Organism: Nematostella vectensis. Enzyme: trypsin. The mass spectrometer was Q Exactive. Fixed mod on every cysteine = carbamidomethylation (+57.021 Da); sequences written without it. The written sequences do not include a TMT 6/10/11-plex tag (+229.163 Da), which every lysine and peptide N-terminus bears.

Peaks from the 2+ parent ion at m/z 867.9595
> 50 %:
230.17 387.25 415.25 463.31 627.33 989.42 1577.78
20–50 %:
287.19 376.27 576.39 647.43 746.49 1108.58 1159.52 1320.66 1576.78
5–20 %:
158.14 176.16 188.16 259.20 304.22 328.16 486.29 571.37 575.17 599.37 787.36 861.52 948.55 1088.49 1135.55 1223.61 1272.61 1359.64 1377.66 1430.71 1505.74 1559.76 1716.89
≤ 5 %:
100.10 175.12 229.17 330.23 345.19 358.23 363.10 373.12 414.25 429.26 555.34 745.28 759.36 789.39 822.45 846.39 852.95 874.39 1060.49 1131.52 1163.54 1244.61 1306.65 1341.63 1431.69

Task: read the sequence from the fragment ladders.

The neutral mass is 1733.904 Da for the 2+ precursor at m/z 867.9595.

For the y series, read from the C-terminus and start from water plus a proton (19.018):
y1 376.27: +357.25 = K(+229.16)
y2 463.31: +87.04 = S
y3 576.39: +113.08 = L/I
y4 647.43: +71.04 = A
y5 746.49: +99.06 = V
y6 861.52: +115.03 = D
y7 948.55: +87.03 = S
y8 1108.58: +160.03 = C(+57.02)
y9 1223.61: +115.03 = D
y10 1320.66: +97.05 = P
Step from the last y ion to MH+: 414.25 = possibly A + N, or G + Q, after taking off the terminal +229.16 (order not shown)

Starting from a proton (1.007), the b series reads from the N-terminus:
b1 287.19: +286.18 = G with the terminal +229.16
b2 415.25: +128.06 = Q
b4 627.33: +212.08 = possibly D + P (order not shown)
b5 787.36: +160.03 = C(+57.02)
b6 874.39: +87.03 = S
b7 989.42: +115.03 = D
b8 1088.49: +99.07 = V
b9 1159.52: +71.03 = A
b10 1272.61: +113.09 = L/I
b11 1359.64: +87.03 = S
Difference between MH+ less water and the last b ion: 357.26 = K(+229.16)

For the matched peptide, GQPDCSDVALSK, the calculated mass is 1733.902 Da. The steps do not tell L from I, so the letters chosen there are not shown by the ladders.

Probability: 0.99
Matched peaks: 376.27 is y1, 463.31 is y2, 576.39 is y3, 647.43 is y4, 746.49 is y5, 861.52 is y6, 948.55 is y7, 1108.58 is y8, 1223.61 is y9, 1320.66 is y10, 287.19 is b1, 415.25 is b2, 627.33 is b4, 787.36 is b5, 874.39 is b6, 989.42 is b7, 1088.49 is b8, 1159.52 is b9, 1272.61 is b10, 1359.64 is b11, 1430.71 is y11-H2O, 1431.69 is y11-NH3, 1341.63 is b11-H2O, 259.20 is a1, 387.25 is a2, 759.36 is a5, 846.39 is a6, 1060.49 is a8, 1131.52 is a9, 1244.61 is a10, 363.10 is int DCS, 373.12 is int PDC, 575.17 is int PDCSD, 230.17 is tag ion